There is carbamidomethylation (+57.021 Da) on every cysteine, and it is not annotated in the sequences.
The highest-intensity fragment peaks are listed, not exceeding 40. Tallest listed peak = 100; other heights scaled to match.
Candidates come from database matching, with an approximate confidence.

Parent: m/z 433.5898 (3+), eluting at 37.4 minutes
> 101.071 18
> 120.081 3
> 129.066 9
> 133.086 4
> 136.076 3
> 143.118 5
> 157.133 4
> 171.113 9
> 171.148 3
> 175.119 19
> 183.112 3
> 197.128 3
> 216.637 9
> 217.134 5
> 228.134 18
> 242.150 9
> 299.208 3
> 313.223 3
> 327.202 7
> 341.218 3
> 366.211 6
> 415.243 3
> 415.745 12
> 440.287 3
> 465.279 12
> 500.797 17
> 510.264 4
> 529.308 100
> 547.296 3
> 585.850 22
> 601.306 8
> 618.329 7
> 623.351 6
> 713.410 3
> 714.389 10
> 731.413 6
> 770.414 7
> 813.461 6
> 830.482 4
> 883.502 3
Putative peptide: GAIGAVVLADTRR
Confidence: favoured
Other contenders: GALGAVVLADTRR (outside chance)
The sequence fits with Ile and with Leu.
Neutral mass: 1297.748 Da
Interpreted peaks under the best match:
101.071 → a2
129.066 → b2
143.118 → int IG-CO
171.113 → int IG
175.119 → y1
216.637 → y3++
228.134 → int GAV
242.150 → b3
327.202 → int GAVV
341.218 → int IGAV
366.211 → y6++
415.243 → y3-NH3
415.745 → y7++
465.279 → y8++
500.797 → y9++
529.308 → y10++
547.296 → y4
585.850 → y11++
601.306 → y5-NH3
618.329 → y5
713.410 → y6-H2O
714.389 → y6-NH3
731.413 → y6
813.461 → y7-NH3
830.482 → y7

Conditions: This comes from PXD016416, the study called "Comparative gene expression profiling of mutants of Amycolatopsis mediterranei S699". Sample from Amycolatopsis mediterranei S699. Experimental condition: material: cells. The protease used was trypsin. Which instrument? Q Exactive.